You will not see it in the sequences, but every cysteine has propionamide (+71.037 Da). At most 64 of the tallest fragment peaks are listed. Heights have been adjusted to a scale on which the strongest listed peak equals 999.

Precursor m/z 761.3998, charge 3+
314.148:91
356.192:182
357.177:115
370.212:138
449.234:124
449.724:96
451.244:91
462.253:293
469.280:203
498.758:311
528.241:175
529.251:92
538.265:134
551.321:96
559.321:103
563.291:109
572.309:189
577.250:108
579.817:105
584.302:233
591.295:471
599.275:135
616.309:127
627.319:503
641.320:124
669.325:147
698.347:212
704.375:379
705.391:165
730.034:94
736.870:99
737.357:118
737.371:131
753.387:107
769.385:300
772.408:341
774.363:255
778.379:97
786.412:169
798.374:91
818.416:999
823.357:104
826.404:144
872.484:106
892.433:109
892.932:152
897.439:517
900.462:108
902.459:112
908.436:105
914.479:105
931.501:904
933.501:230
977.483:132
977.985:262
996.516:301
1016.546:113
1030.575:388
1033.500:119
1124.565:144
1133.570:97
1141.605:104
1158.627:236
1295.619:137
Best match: VAAQVDGGAQVQQVLNIECLR, 0.99
Modified residues: only the fixed ones
Formula: C96H164N30O32S
Calculated mass: 2281.1849 Da
Precursor mass error: -3.2 ppm
Explained intensity: 51%
Bonds covered: 15 of 20
Source protein: AP-2 complex subunit alpha-1 (AP2A1, O95782)
Position in protein: 812-832
Species: Homo sapiens
Stretches of unproven order: V1-Q4, C19-R21
Assignments: 818.42 = y6, 931.50 = y7, 897.44 = b10, 591.30 = y4, 1030.58 = y8, 704.38 = y5, 996.52 = b11, 769.39 = b9, 462.25 = y3, 1158.63 = y9, 584.30 = b6, 698.35 = b8, 469.28 = b5, 356.19 = int QVQ, 1124.57 = b12, 370.21 = b4, 641.32 = b7, 357.18 = int NIE, 579.82 = y9++, 914.48 = y7-NH3, 1141.61 = y9-NH3, 314.15 = int GGAQ

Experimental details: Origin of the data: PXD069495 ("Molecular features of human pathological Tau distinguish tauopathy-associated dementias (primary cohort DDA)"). The biological material was derived from Homo sapiens. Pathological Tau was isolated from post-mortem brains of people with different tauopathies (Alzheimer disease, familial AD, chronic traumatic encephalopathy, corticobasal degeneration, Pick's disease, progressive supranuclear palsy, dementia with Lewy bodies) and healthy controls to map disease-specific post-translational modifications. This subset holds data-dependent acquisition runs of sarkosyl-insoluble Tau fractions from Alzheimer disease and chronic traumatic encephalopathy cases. Proteolytic enzyme: trypsin. Data acquired on timsTOF Pro.